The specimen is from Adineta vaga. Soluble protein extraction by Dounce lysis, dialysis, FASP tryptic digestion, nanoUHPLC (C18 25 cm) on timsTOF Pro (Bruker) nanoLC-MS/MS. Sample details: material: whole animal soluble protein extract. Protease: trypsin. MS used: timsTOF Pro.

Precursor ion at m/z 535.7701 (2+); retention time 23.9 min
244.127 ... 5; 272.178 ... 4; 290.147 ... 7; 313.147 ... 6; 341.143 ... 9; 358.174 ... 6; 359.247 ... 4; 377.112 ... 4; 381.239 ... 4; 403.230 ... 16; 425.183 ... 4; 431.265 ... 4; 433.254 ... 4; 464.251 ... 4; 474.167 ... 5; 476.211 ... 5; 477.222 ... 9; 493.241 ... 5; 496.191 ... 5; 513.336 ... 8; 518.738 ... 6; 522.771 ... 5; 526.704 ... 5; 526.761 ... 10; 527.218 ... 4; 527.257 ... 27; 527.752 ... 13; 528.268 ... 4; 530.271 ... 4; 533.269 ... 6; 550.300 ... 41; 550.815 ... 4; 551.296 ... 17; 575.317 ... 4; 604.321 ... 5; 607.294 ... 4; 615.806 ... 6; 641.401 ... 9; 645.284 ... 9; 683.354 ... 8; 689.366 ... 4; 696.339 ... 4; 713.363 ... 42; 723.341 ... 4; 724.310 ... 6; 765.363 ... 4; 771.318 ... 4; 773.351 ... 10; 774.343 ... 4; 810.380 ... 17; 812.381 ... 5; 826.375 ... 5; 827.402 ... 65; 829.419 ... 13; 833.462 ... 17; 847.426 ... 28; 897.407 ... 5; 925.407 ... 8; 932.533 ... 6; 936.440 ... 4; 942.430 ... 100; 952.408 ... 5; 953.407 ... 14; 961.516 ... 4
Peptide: KDNYFIDR [possible, 50%]; KDNYFLDR [possible, 50%]
I/L variants: identical fragment masses.
Annotated peaks (best match): 290.15: y2; 403.23: y3; 550.30: y4; 713.36: y5; 827.40: y6; 942.43: y7; 244.13: b2; 358.17: b3; 533.27: y4-NH3; 696.34: y5-NH3; 810.38: y6-NH3; 925.41: y7-NH3; 341.14: b3-NH3; 526.76: precursor-H2O++; 527.26: precursor-NH3++; 425.18: internal-NYF